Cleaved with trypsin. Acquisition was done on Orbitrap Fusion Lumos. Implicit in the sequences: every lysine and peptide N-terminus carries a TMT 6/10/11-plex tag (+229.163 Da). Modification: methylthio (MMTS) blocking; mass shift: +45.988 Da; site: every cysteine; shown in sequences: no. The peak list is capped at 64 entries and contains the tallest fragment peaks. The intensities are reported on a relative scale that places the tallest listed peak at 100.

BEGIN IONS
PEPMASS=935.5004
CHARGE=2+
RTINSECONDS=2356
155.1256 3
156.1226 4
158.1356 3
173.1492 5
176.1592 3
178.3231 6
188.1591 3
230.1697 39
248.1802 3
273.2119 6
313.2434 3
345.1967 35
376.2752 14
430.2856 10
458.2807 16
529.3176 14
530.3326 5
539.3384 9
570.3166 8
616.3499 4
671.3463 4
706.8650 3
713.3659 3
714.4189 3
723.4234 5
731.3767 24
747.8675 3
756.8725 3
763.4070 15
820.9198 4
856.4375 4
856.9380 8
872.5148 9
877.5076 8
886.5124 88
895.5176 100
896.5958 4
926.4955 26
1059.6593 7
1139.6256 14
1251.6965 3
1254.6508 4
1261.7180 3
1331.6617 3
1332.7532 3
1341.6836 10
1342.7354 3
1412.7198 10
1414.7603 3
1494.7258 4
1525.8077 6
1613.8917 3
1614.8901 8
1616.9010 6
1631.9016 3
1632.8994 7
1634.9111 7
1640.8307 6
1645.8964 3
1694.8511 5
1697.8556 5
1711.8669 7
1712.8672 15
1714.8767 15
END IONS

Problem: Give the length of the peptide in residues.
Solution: It contains 9 residues.

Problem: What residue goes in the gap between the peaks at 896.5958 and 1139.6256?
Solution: The spacing comes out at 243.0298. That corresponds to tyrosine (Y) with phosphorylation, residue mass 243.0297.

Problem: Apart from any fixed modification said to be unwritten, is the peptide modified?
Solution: Yep: phosphorylation on Y6.

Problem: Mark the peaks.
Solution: 376.2752 is y_1 +K; 539.3384 is y_2 +Y; 896.5958 is y_3 +K; 1139.6256 is y_4 +Y(+79.97); 570.3166 is y_4 2+; 1254.6508 is y_5 +D; 1341.6836 is y_6 +S; 671.3463 is y_6 2+; 1412.7198 is y_7 +A; 706.8650 is y_7 2+; 1525.8077 is y_8 +I; 763.4070 is y_8 2+; 345.1967 is b_1 +D; 458.2807 is b_2 +I; 529.3176 is b_3 +A; 616.3499 is b_4 +S; 731.3767 is b_5 +D; 1331.6617 is b_7 +Y(+79.97)K; 1494.7258 is b_8 +Y; 747.8675 is b_8 2+; 713.3659 is b_5-H2O; 430.2856 is a_2; 886.5124 is prec-H3PO4 2+; 926.4955 is prec-H2O 2+; 230.1697 is whole tag

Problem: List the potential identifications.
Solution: DIASDY(+79.97)KYK
How sure: 0.99

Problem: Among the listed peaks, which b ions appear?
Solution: b1, b2, b3, b4, b5, b7 and b8.

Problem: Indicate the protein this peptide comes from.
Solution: Nebulin (Neb, A0A571BF58), residues 1808 to 1816.

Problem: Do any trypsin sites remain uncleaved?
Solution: 1 found, after K7.